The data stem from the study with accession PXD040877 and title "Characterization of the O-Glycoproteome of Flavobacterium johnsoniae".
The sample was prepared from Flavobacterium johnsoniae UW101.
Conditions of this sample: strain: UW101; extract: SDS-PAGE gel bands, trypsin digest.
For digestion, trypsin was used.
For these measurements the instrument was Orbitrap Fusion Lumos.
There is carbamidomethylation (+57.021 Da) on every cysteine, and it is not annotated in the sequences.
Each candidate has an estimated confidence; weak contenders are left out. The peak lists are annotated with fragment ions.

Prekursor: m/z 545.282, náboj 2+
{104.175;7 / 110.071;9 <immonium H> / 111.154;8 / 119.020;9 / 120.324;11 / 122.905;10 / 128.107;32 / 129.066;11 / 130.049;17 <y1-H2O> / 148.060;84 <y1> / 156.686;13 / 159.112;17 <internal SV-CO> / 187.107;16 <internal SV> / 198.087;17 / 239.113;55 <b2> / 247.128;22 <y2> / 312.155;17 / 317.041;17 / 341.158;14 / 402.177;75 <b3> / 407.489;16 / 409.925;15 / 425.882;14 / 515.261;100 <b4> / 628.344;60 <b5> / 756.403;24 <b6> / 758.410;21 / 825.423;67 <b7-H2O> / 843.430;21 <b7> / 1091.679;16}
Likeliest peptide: THYIIQSVE
Confidence in the match: near certain, 99%
PTMs: none | Calculated monoisotopic mass: 1088.5502 Da | Intensity explained: 70% | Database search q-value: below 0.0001 | Organism: Flavobacterium johnsoniae